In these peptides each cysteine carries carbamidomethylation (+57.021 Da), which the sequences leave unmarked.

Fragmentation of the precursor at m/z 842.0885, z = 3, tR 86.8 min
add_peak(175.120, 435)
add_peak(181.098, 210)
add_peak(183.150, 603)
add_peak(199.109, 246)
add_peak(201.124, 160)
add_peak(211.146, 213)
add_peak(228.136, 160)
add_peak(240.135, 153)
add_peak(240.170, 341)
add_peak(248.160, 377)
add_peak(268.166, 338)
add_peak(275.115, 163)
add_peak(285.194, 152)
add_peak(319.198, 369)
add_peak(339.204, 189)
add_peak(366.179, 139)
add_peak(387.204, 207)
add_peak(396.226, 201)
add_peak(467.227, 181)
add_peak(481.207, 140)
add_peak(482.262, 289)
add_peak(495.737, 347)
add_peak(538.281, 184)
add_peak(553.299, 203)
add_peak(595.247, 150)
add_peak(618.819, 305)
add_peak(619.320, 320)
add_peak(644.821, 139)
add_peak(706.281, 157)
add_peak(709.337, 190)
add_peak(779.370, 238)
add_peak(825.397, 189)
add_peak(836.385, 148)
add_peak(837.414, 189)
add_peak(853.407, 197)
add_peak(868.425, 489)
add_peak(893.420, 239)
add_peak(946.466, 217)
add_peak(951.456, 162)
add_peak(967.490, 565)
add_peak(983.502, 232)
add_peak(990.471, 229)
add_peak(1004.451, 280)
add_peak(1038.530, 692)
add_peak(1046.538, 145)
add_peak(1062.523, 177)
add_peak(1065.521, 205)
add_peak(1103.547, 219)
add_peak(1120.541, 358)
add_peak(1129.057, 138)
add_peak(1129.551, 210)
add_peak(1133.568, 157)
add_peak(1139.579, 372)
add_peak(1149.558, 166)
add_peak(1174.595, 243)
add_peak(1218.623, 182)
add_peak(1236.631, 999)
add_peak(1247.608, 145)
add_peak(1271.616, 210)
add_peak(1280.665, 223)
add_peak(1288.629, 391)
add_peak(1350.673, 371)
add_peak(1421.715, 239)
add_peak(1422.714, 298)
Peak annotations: 248.160 -> y2 +TK, 319.198 -> y3 +A, 482.262 -> y4 +Y, 553.299 -> y5 +A, 868.425 -> y8 +N(-nh3)AF, 967.490 -> y9 +V, 1038.530 -> y10 +A, 1139.579 -> y11 +T, 1236.631 -> y12 +P, 618.819 -> y12 2+, 1350.673 -> y13 +N, 1421.715 -> y14 +A, 951.456 -> y18 2+, 1129.057 -> y21 2+ +QNL, 268.166 -> b3 +GPI, 396.226 -> b4 +Q, 853.407 -> b8, 990.471 -> b9 +H, 495.737 -> b9 2+, 1103.547 -> b10 +L, 1174.595 -> b11 +A, 1288.629 -> b12 +N, 644.821 -> b12 2+, 1218.623 -> y12-H2O, 1120.541 -> y21-NH3 2+, 836.385 -> b8-NH3, 1271.616 -> b12-NH3, 240.170 -> a3, 181.098 -> internal PT-H2O, 183.150 -> internal PI-CO, 199.109 -> internal PT, 211.146 -> internal PI, 228.136 -> internal NL, 339.204 -> internal PIQ, 366.179 -> internal DHL, 481.207 -> internal LDDH, 619.320 -> y12 2+ 13C, 1129.551 -> y21 2+ 13C, 1422.714 -> y14 13C
Proposed peptides:
  GPIQNLDDHLANPTAVN(-nh3)AFAYATK: 70%

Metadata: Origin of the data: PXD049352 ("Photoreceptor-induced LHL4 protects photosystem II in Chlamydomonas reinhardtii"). The sample was taken from Chlamydomonas reinhardtii. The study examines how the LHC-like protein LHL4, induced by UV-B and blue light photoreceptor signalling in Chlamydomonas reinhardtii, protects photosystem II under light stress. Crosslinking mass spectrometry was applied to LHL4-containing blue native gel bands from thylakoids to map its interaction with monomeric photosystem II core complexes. The proteins had been digested by trypsin. The experiment used Orbitrap Exploris 480 as its mass spectrometer.